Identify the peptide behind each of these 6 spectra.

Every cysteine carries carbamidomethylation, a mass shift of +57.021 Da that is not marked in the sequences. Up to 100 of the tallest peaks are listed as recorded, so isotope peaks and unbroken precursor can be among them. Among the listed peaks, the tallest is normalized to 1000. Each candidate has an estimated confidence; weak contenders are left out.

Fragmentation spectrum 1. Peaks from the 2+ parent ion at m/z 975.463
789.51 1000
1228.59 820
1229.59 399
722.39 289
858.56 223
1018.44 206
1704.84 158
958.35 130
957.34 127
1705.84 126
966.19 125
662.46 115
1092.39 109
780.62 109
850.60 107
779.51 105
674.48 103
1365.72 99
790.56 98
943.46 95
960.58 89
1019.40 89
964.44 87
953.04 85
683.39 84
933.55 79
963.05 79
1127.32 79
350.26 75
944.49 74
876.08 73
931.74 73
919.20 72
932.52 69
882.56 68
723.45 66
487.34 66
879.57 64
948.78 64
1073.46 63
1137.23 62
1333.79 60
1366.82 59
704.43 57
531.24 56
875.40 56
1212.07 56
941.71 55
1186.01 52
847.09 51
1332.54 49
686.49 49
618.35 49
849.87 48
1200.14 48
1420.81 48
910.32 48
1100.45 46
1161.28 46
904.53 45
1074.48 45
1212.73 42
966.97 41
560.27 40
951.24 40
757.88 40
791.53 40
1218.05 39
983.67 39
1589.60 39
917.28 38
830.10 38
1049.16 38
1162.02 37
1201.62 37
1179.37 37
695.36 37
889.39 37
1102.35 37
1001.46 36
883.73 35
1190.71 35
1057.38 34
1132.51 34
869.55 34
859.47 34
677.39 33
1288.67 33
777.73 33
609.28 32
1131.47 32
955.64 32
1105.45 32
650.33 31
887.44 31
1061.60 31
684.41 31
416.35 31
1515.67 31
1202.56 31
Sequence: LSGDPDHPICPVMLGDAR
Reliability: almost certain, 99%
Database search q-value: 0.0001
Measured neutral mass: 1948.911 Da
Fragment ions:
| m/z | ion |
|---|---|
| 531.24 | y5 |
| 662.46 | y6 |
| 674.48 | y12-H2O^2 |
| 683.39 | y12^2 |
| 704.43 | b7-H2O |
| 722.39 | b7 |
| 723.45 | b7 isotope |
| 780.62 | y14-H2O^2 |
| 789.51 | y14^2 |
| 858.56 | y8 |
| 859.47 | y8 isotope |
| 1001.46 | y9-NH3 |
| 1018.44 | y9 |
| 1019.40 | y9 isotope |
| 1092.39 | b10 |
| 1228.59 | y11 |
| 1229.59 | y11 isotope |
| 1288.67 | b12 |
| 1365.72 | y12 |
| 1366.82 | y12 isotope |
| 1704.84 | b16 |
| 1705.84 | b16 isotope |

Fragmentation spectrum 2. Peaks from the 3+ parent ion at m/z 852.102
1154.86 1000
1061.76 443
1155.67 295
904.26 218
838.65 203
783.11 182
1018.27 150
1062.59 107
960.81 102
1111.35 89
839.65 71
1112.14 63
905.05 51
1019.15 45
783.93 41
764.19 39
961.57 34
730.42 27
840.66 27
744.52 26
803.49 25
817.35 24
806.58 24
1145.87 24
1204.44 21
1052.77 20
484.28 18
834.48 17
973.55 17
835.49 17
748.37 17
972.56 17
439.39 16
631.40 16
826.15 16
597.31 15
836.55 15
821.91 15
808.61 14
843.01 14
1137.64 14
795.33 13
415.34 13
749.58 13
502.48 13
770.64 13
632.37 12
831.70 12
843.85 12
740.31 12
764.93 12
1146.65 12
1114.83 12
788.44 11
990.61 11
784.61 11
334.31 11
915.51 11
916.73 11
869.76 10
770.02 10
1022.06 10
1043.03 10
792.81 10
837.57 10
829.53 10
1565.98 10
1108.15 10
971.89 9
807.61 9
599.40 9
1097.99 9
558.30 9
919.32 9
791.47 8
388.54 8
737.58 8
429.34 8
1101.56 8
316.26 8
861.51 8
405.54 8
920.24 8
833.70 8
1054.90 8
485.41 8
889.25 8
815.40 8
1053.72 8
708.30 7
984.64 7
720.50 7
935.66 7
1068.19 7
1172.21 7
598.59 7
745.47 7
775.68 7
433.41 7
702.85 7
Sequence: FVSVSDILEPTDDGKDSQIFITK
Reliability: highly likely, 90%
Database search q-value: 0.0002
Measured neutral mass: 2553.284 Da
Fragment ions:
| m/z | ion |
|---|---|
| 730.42 | b7-H2O |
| 783.11 | y14^2 |
| 838.65 | y15-H2O^2 |
| 904.26 | y16^2 |
| 960.81 | y17^2 |
| 1018.27 | y18^2 |
| 1052.77 | y19-H2O^2 |
| 1061.76 | y19^2 |
| 1111.35 | y20^2 |
| 1154.86 | y21^2 |

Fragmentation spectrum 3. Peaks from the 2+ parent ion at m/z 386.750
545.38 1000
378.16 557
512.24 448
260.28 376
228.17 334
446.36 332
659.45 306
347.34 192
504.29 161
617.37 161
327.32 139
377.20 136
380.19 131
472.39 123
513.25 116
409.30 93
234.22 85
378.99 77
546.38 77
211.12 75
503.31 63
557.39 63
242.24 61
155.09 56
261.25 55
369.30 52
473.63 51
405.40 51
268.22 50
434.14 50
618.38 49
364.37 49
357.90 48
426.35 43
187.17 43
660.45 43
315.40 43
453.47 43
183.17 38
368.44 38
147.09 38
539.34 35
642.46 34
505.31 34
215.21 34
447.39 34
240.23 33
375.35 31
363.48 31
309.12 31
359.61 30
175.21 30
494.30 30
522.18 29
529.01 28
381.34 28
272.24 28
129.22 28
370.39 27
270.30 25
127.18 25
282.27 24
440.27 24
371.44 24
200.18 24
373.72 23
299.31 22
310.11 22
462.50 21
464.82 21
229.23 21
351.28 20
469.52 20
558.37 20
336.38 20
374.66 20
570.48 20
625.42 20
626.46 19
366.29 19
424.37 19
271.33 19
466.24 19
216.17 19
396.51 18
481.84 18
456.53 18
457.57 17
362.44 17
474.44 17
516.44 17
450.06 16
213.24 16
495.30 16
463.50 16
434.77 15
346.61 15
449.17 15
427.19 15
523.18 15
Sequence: QVVVISK
Reliability: highly likely, 95%
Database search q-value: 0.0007
Protein's organism: Magallana gigas
Measured neutral mass: 771.485 Da
Fragment ions:
| m/z | ion |
|---|---|
| 147.09 | y1 |
| 200.18 | a2 |
| 211.12 | b2-NH3 |
| 228.17 | b2 |
| 234.22 | y2 |
| 299.31 | a3 |
| 327.32 | b3 |
| 347.34 | y3 |
| 378.16 | precursor-H2O^2 |
| 409.30 | b4-NH3 |
| 426.35 | b4 |
| 427.19 | b4 isotope |
| 446.36 | y4 |
| 447.39 | y4 isotope |
| 539.34 | b5 |
| 545.38 | y5 |
| 546.38 | y5 isotope |

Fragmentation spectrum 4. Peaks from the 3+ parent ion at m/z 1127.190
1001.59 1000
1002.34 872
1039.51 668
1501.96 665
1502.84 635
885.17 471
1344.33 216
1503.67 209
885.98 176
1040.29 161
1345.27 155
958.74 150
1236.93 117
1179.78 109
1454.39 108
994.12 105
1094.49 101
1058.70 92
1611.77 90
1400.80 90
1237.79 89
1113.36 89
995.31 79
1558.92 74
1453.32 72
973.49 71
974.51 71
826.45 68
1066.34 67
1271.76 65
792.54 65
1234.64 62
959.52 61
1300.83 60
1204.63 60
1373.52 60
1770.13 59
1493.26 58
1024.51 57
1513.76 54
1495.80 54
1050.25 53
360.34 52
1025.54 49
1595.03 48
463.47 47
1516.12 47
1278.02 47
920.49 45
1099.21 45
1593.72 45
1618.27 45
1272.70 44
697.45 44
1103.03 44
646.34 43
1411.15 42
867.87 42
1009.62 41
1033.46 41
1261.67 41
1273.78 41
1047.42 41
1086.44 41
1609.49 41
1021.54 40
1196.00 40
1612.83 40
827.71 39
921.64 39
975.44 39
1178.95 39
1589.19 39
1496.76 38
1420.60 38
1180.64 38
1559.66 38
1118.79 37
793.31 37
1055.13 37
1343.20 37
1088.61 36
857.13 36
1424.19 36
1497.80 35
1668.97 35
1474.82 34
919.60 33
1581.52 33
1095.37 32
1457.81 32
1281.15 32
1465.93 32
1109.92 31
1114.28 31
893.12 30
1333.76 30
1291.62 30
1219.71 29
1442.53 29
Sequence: YTLPSMSQDIGAEAFPSGDYEVTGTVTDKDGK
Reliability: highly likely, 90%
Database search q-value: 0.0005
Measured neutral mass: 3378.548 Da
Fragment ions:
| m/z | ion |
|---|---|
| 646.34 | y6-NH3 |
| 885.17 | y17^2 |
| 920.49 | y9 |
| 958.74 | y18^2 |
| 994.12 | y19^2 |
| 1001.59 | y29^3 |
| 1021.54 | y10 |
| 1039.51 | y30^3 |
| 1058.70 | y20^2 |
| 1094.49 | y21^2 |
| 1236.93 | y24^2 |
| 1344.33 | y26^2 |
| 1400.80 | b27-H2O^2 or y27-H2O^2 |
| 1453.32 | y28^2 |
| 1501.96 | y29^2 |
| 1593.72 | b15-H2O |
| 1611.77 | b15 |
| 1612.83 | b15 isotope |

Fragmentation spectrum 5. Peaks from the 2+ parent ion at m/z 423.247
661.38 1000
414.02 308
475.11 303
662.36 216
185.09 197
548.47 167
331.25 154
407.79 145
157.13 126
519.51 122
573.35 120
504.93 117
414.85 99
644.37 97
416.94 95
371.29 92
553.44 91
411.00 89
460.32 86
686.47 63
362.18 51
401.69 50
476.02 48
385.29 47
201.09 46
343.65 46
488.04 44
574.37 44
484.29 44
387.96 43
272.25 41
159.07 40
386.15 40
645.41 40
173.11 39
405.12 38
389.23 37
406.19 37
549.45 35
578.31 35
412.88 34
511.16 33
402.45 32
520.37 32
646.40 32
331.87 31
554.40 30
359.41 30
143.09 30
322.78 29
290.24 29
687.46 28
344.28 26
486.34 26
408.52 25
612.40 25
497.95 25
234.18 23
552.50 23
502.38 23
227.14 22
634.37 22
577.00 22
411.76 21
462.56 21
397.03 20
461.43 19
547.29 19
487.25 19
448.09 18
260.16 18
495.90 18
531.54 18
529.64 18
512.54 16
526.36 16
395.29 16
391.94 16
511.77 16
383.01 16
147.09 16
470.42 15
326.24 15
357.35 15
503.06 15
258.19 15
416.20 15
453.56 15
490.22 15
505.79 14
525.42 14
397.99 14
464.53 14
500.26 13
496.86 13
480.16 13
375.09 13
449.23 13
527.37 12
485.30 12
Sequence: ALWIQSK
Reliability: almost certain, 99%
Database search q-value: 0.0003
Measured neutral mass: 844.479 Da
Fragment ions:
| m/z | ion |
|---|---|
| 157.13 | a2 |
| 159.07 | Imm-W |
| 185.09 | b2 |
| 234.18 | y2 |
| 331.25 | y5^2 |
| 362.18 | y3 |
| 371.29 | b3 |
| 414.02 | precursor-H2O^2 |
| 475.11 | y4 |
| 476.02 | y4 isotope |
| 484.29 | b4 |
| 485.30 | b4 isotope |
| 612.40 | b5 |
| 644.37 | y5-NH3 |
| 645.41 | y5-NH3 isotope |
| 661.38 | y5 |
| 662.36 | y5 isotope |

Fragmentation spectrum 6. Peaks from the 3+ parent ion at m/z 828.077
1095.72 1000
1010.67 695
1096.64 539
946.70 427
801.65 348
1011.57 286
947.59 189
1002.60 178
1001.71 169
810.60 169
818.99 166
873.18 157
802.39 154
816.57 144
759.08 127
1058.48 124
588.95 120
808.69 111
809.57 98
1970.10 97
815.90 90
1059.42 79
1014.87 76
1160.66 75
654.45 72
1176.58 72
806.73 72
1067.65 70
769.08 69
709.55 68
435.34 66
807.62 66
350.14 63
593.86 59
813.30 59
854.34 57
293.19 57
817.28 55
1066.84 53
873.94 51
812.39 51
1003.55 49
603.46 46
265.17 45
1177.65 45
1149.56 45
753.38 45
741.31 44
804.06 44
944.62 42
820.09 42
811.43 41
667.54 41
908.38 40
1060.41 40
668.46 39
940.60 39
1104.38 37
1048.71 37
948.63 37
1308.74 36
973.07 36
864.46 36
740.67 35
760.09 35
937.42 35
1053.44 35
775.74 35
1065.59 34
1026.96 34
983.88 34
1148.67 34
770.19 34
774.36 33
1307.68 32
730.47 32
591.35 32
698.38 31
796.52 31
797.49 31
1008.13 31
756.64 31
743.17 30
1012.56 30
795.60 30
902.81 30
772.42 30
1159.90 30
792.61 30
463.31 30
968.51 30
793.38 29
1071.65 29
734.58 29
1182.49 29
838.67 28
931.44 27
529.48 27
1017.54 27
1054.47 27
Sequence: YEGIQFEVVCAKPNEDITLEK
Reliability: almost certain, 99%
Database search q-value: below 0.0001
Measured neutral mass: 2481.209 Da
Fragment ions:
| m/z | ion |
|---|---|
| 265.17 | a2 |
| 293.19 | b2 |
| 350.14 | b3 |
| 463.31 | b4 |
| 591.35 | b5 |
| 593.86 | y10^2 |
| 603.46 | y5 |
| 709.55 | y12^2 |
| 759.08 | y13^2 |
| 808.69 | y14^2 |
| 873.18 | y15^2 |
| 940.60 | b16^2 |
| 946.70 | y16^2 |
| 1001.71 | y17-H2O^2 |
| 1010.67 | y17^2 |
| 1058.48 | y9 |
| 1059.42 | y9 isotope |
| 1065.59 | b9 |
| 1095.72 | y19^2 |

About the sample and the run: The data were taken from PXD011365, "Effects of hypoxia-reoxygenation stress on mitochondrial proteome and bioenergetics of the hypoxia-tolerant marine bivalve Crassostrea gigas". The sample derives from Magallana gigas. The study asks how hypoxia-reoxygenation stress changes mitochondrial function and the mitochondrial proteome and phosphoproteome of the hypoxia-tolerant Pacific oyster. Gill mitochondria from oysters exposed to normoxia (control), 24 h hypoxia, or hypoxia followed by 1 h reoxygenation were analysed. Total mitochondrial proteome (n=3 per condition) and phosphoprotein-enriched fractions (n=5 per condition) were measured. The protein sample was treated with trypsin for digestion. Fragment tolerance: 0.5 m/z.